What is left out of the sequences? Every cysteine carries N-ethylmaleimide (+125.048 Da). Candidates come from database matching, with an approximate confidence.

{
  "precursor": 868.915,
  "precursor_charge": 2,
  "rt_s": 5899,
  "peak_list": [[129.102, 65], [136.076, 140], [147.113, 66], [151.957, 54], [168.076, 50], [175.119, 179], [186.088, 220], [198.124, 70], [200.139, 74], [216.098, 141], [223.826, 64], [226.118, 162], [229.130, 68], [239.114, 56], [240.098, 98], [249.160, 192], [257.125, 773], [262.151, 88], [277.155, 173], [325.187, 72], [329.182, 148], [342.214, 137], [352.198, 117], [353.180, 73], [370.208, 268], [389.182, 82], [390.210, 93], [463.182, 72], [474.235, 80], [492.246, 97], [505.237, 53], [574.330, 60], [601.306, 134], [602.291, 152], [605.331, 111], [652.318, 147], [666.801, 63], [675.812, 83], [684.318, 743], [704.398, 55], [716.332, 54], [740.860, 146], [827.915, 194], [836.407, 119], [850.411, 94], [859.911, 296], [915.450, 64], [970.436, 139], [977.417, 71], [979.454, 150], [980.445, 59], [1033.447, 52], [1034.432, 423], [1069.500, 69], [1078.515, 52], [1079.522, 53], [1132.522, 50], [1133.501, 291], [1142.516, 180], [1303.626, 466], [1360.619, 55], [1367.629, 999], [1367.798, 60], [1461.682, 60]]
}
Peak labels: {"175.119": "y1+ +R", "574.330": "y5+", "850.411": "y7+ +EM(+15.99)", "979.454": "y8+ +E", "1142.516": "y9+ +Y", "1367.629": "y11+ +PQ", "684.318": "y11++", "740.860": "y12++ +L", "186.088": "b2+ +QG", "257.125": "b3+ +A", "370.208": "b4+ +L", "915.450": "y8-CH4SO+", "1078.515": "y9-CH4SO+", "1303.626": "y11-CH4SO+", "652.318": "y11-CH4SO++", "168.076": "b2-H2O+", "239.114": "b3-H2O+", "240.098": "b3-NH3+", "352.198": "b4-H2O+", "353.180": "b4-NH3+", "229.130": "a3+", "342.214": "a4+", "859.911": "prec-H2O++", "198.124": "int. PQ-CO", "226.118": "int. PQ", "389.182": "int. PQY", "136.076": "Imm-Y", "1079.522": "y9-CH4SO+ iso1"}
Candidate: QGALPQYEEM(+15.99)GQTLR - almost certain, 99%
Bond coverage: 8 of 14; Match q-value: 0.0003; Source protein: non-specific serine/threonine protein kinase (Vps15, Q9VHH2); Location: 763-777

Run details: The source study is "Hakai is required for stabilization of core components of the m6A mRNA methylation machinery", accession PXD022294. Sampled organism(s): Drosophila melanogaster. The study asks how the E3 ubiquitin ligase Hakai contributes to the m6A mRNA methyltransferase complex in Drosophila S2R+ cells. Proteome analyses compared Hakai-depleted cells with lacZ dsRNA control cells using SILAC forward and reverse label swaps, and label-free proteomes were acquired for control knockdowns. Sample conditions: strain: S2R+; material: cells; genotype: control knockdown (lacZ dsRNA). Digestion of the proteins employed trypsin. Acquisition: HCD on Q Exactive Plus.